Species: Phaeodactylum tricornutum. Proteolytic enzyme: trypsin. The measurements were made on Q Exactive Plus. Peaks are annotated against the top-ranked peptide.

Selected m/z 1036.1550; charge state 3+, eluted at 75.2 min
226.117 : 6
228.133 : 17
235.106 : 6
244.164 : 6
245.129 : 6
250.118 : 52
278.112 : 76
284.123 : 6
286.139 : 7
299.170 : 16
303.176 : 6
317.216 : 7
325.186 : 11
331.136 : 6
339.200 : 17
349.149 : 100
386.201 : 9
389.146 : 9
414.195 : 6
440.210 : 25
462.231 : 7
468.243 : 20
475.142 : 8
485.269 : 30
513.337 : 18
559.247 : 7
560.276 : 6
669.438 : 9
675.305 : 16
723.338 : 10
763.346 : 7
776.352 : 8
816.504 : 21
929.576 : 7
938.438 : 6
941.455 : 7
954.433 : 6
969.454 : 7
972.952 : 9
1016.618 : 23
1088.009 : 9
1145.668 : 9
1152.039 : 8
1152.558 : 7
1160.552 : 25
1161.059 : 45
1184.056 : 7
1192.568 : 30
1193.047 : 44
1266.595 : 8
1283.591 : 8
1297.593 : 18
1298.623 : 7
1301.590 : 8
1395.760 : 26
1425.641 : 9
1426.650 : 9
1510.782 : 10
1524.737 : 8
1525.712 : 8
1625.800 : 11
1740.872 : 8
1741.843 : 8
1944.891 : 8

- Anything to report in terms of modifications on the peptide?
  Modified: yes (oxidation on M12).

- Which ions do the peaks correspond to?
  317.216	y3+ +IGK
513.337	y5+ +PV
669.438	y6+ +R
816.504	y7+ +F
929.576	y8+ +I
1016.618	y9+ +S
1145.668	y10+ +E
1395.760	y12+ +SY
1510.782	y13+ +D
1625.800	y14+ +D
1944.891	y17+ +GM[+15.9949]D
972.952	y17++
1192.568	y21++
278.112	b2+ +NY
349.149	b3+ +A
462.231	b4+ +I
723.338	b6+ +NF
1160.552	y21-CH4SO++
1184.056	y21-NH3++
331.136	b3-H2O+
559.247	b5-NH3+
250.118	a2+
228.133	int. IN
235.106	int. YA
245.129	int. FP
299.170	int. AIN
325.186	int. PLN
440.210	int. PLND
1161.059	y21-CH4SO++ iso1

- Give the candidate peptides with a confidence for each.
  NYAINFPLNDGM[+15.9949]DDDSYESIFRPVIGK
Conf.: 0.99

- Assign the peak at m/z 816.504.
  The signal at m/z 816.504 is annotated y7+: the last 7 residues (FRPVIGK), charge 1+.